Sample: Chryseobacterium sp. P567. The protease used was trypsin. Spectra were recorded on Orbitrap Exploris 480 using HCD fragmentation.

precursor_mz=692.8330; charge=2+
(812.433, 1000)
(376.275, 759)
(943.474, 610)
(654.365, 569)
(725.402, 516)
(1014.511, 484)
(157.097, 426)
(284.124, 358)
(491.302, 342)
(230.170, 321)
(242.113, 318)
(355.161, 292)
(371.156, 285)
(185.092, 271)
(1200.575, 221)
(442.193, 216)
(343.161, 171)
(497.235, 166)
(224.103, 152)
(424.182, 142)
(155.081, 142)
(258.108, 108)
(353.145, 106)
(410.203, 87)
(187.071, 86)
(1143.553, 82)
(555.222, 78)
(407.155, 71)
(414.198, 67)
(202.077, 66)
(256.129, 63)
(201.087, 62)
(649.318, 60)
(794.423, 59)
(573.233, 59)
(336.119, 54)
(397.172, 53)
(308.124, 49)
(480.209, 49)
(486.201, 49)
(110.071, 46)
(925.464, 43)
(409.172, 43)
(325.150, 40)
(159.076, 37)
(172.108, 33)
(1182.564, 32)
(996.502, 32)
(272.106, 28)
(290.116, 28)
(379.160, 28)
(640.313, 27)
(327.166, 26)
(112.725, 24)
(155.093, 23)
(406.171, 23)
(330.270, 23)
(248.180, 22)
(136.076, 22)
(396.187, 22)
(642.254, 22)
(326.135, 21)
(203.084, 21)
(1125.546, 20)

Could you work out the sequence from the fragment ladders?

The precursor has m/z 692.8330 and charge 2+, which gives a neutral mass of 1383.651 Da.

y series from the C-terminal end, starting value H2O + H+ (19.018):
y1 376.275: +357.257 = K(+229.16)
y2 491.302: +115.027 = D
y3 654.365: +163.063 = Y
y4 725.402: +71.037 = A
y5 812.433: +87.031 = S
y6 943.474: +131.041 = M
y7 1014.511: +71.037 = A
y8 1143.553: +129.042 = E
y9 1200.575: +57.022 = G
Mass difference, last y ion to MH+: 184.08 = a gap (could be P + S, in either order)

The b series goes from the N-terminus, and its starting value is a proton (1.007):
b2 185.092: +184.085 = a gap (could be P + S, in either order)
b3 242.113: +57.021 = G
b4 371.156: +129.043 = E
b5 442.193: +71.037 = A
b6 573.233: +131.040 = M

Reading, N- to C-terminus: <gap 184.085>GEAMSAYDK[TMT6plex] (unresolved stretches are given as masses).

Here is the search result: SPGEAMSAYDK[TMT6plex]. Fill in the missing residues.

SP weighs 184.085, for the gap of 184.085.
Peptide mass: 1383.654 Da (calculated).

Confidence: confident
Fragment annotation: [(136.076, "Imm-Y"), (155.081, "int PG"), (157.097, "a2"), (159.076, "int SA"), (185.092, "b2"), (187.071, "int GE"), (201.087, "int EA"), (203.084, "int AM"), (224.103, "b3-H2O"), (230.170, "cleaved tag"), (242.113, "b3"), (258.108, "int GEA"), (272.106, "int AMS-H2O"), (284.124, "int PGE"), (290.116, "int AMS"), (343.161, "a4"), (353.145, "b4-H2O"), (355.161, "int PGEA"), (371.156, "b4"), (376.275, "y1"), (414.198, "a5"), (424.182, "b5-H2O"), (442.193, "b5"), (486.201, "int PGEAM"), (491.302, "y2"), (555.222, "b6-H2O"), (573.233, "b6"), (640.313, "y10-H2O^2+"), (642.254, "b7-H2O"), (649.318, "y10^2+"), (654.365, "y3"), (725.402, "y4"), (794.423, "y5-H2O"), (812.433, "y5"), (925.464, "y6-H2O"), (943.474, "y6"), (996.502, "y7-H2O"), (1014.511, "y7"), (1125.546, "y8-H2O"), (1143.553, "y8"), (1182.564, "y9-H2O"), (1200.575, "y9")]